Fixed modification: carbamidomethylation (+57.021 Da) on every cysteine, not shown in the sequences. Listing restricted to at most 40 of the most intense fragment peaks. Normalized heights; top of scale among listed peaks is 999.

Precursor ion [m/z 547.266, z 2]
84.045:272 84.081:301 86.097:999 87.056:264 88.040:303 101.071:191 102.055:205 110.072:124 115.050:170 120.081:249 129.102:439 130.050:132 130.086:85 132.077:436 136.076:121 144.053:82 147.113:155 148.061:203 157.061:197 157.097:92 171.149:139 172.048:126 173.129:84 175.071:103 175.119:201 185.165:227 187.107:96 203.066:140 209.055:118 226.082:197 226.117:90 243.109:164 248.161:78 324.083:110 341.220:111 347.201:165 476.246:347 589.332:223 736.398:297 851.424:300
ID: NQDFIEATR (confidence 0.99)
Mods: none
Theoretical neutral mass: 1092.5200 Da
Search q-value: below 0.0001
Peak identities: imm(L/I) 86.097, y4 476.246, imm(D) 88.040, y7 851.424, y6 736.398, imm(E-H2O) 84.045, a1 87.056, imm(F) 120.081, y5 589.332, imm(E) 102.055, y1 175.119, b2-NH3 226.082, imm(Q) 101.071, y3 347.201, b2 243.109

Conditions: The sample was prepared from Glycine max. Digestion was done with trypsin. Instrument for these spectra: Q Exactive HF.